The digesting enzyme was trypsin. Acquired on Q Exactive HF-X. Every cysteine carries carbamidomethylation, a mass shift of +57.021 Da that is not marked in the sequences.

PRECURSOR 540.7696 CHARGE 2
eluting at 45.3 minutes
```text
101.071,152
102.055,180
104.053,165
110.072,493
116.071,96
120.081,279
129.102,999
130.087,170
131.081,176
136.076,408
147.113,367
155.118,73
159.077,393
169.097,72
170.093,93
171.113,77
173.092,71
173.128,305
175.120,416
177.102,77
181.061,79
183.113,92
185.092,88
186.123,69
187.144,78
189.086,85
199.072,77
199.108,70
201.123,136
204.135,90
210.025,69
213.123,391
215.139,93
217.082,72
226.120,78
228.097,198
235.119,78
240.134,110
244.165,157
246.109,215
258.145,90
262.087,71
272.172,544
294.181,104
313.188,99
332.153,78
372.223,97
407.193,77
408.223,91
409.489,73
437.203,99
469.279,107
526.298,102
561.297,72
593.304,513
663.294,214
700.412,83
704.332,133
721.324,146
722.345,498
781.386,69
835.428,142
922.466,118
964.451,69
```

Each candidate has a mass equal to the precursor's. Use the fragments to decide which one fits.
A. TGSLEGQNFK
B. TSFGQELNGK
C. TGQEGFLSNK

Answer: A (TGSLEGQNFK). Compare the matched b and y ions: 9 for A, 3 for B and 3 for C.

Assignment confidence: 0.99
Matched peaks:
m/z 147.11: y1
m/z 294.18: y2
m/z 408.22: y3
m/z 593.30: y5
m/z 722.35: y6
m/z 835.43: y7
m/z 922.47: y8
m/z 159.08: b2
m/z 246.11: b3
m/z 129.10: y1-H2O
m/z 130.09: y1-NH3
m/z 704.33: y6-H2O
m/z 228.10: b3-H2O
m/z 131.08: a2
m/z 240.13: internal GSL-H2O
m/z 258.15: internal GSL
m/z 101.07: imm(Q)
m/z 102.06: imm(E)
m/z 120.08: imm(F)